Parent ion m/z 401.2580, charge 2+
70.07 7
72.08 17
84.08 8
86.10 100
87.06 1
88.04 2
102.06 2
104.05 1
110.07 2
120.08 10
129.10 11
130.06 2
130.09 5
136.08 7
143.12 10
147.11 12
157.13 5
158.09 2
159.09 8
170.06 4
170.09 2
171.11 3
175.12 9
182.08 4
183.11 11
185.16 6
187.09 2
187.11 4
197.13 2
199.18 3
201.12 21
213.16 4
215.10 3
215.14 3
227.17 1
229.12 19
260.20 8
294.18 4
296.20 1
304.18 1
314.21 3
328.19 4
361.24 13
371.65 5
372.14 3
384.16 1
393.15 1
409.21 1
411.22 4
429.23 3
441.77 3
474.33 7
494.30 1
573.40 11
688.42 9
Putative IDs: {"LDVITLK": "99%"}
PTMs: none | Formula: C37H68N8O11 | Monoisotopic mass: 800.5008 Da | Source protein: Uncharacterized protein (PSYICH_LOCUS8736, A0A9P0GG16) | Observed mass: 800.501 Da | Order not shown by the fragments: none
Matched peaks:
| m/z | ion |
|---|---|
| 72.08 | imm. V |
| 84.08 | imm. K-NH3 |
| 86.10 | imm. L/I |
| 88.04 | imm. D |
| 129.10 | y1-H2O+ |
| 130.09 | y1-NH3+ |
| 147.11 | y1+ |
| 185.16 | VI-CO internal |
| 187.11 | DV-CO internal |
| 197.13 | IT-H2O internal |
| 201.12 | a2+ |
| 213.16 | VI internal |
| 215.10 | DV internal |
| 215.14 | IT internal |
| 229.12 | b2+ |
| 260.20 | y2+ |
| 296.20 | VIT-H2O internal |
| 314.21 | VIT internal |
| 328.19 | b3+ |
| 361.24 | y3+ |
| 429.23 | DVIT internal |
| 474.33 | y4+ |
| 573.40 | y5+ |
| 688.42 | y6+ |

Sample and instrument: The sample originates from Psylliodes chrysocephalus. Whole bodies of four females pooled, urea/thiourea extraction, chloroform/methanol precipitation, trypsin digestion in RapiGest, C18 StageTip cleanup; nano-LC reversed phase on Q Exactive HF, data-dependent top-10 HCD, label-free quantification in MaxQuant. Protease used: trypsin. Peptides were fragmented with HCD.